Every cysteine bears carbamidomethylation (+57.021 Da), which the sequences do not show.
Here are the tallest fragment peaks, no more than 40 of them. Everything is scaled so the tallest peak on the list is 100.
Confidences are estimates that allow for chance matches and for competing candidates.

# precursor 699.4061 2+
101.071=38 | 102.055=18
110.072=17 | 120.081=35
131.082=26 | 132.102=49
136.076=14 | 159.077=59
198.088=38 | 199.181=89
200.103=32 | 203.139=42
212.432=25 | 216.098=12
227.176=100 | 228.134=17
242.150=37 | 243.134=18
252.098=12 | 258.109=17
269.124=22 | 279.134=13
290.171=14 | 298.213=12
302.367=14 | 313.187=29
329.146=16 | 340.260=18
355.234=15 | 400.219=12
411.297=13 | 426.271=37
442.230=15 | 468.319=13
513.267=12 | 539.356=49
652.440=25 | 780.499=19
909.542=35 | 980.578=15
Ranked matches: {"IILQALQEAQSAL": "99%"}
Elemental formula: C62H108N16O20 | Intensity explained: 80% | Cleavages seen: 11 of 12 | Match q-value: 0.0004 | Neutral mass: 1396.798 Da | Specificity: one end was not made by the enzyme | Residues the ladder does not order: none
What each peak is: 132.10 = y1, 203.14 = y2, 290.17 = y3, 227.18 = b2, 340.26 = b3, 468.32 = b4, 539.36 = b5, 652.44 = b6, 780.50 = b7, 909.54 = b8, 980.58 = b9, 400.22 = y4-H2O, 199.18 = a2, 131.08 = internal SA-CO, 159.08 = internal SA, 198.09 = internal QS-H2O, 200.10 = internal QA, 216.10 = internal QS, 242.15 = internal LQ, 258.11 = internal QE, 313.19 = internal LQA, 329.15 = internal QEA, 355.23 = internal ILQ, 426.27 = internal ILQA, 442.23 = internal ALQE, 101.07 = Q immonium, 102.06 = E immonium

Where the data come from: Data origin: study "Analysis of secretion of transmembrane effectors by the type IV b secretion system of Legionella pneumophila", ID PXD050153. Sample from Legionella pneumophila. The study asks how transmembrane-domain effectors of Legionella pneumophila are secreted by the type IVb (Dot/Icm) secretion system. Bacterial crude membranes were separated on a sucrose density gradient into 12 fractions, and fractions were analysed by in-gel digestion and LC-MS/MS to profile effector localisation. Some inner membrane samples were urea-extracted before analysis. Protein digestion was performed with trypsin. Mass spectrometer Q Exactive, fragmentation HCD.